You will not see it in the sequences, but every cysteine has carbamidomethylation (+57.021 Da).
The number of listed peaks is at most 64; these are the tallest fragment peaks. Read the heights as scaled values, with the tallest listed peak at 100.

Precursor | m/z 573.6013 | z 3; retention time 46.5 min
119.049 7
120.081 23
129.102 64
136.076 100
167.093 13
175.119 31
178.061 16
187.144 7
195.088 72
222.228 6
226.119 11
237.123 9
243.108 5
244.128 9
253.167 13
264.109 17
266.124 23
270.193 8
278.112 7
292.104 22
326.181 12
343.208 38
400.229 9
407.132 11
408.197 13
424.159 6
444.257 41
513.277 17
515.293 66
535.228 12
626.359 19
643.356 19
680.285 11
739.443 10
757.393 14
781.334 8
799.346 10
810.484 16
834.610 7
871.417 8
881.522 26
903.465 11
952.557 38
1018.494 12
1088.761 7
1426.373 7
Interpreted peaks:
175.119: y1 +R
343.208: y3 +PA
444.257: y4 +T
515.293: y5 +A
643.356: y6 +Q
757.393: y7 +N
292.104: b3 +GN[Ammonia-loss]H
407.132: b4 +D
535.228: b5 +K
799.346: b7 +YT
326.181: y3-17
680.285: b6-18
781.334: b7-18
264.109: a3
243.108: internal NQ
244.128: internal DK
278.112: internal YN
136.076: Y immonium
Possible peptides:
* GN[Ammonia-loss]HDKYTYNQATPAR | fair

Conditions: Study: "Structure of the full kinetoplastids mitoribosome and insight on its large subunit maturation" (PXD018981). Species in the dataset: Leishmania tarentolae and Trypanosoma cruzi cruzi. Enzyme used for proteolysis: trypsin. Recorded on Q Exactive.